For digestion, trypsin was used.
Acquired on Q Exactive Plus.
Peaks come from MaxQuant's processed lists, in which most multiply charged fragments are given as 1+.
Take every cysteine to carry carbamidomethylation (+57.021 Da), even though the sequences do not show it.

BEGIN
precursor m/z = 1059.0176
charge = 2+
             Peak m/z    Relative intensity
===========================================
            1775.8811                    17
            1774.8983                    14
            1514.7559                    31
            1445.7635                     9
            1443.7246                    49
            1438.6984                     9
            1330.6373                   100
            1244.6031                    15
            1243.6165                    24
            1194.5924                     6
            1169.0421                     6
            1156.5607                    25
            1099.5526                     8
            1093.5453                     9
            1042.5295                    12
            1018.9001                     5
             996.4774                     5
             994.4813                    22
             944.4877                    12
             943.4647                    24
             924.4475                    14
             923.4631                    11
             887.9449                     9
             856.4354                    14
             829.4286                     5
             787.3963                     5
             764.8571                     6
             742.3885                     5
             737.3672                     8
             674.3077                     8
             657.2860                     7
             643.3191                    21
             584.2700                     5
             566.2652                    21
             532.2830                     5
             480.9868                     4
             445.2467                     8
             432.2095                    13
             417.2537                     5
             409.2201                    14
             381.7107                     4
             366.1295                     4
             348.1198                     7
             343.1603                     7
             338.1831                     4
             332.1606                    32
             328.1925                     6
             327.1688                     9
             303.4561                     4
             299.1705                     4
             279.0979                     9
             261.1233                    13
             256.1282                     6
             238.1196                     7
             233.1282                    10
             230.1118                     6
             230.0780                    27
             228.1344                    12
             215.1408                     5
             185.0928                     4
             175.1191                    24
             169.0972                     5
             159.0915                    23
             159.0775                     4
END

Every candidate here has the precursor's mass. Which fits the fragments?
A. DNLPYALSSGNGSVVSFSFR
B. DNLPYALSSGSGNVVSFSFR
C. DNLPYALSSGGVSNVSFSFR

C, that is, DNLPYALSSGGVSNVSFSFR. Matched b and y ion counts: 17 for A, 17 for B and 20 for C.

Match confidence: 0.99
Interpreted peaks: 175.1191 (y1), 409.2201 (y3), 643.3191 (y5), 742.3885 (y6), 856.4354 (y7), 943.4647 (y8), 1042.5295 (y9), 1099.5526 (y10), 1156.5607 (y11), 1243.6165 (y12), 1330.6373 (y13), 1443.7246 (y14), 1514.7559 (y15), 1774.8983 (y17), 887.9449 (y17^2), 944.4877 (y18^2), 230.0780 (b2), 343.1603 (b3), 674.3077 (b6), 787.3963 (b7), 657.2860 (b6-17), 1244.6031 (b13-17), 228.1344 (NL internal), 233.1282 (PY-28 internal), 261.1233 (PY internal), 332.1606 (PYA internal), 445.2467 (LPYA internal)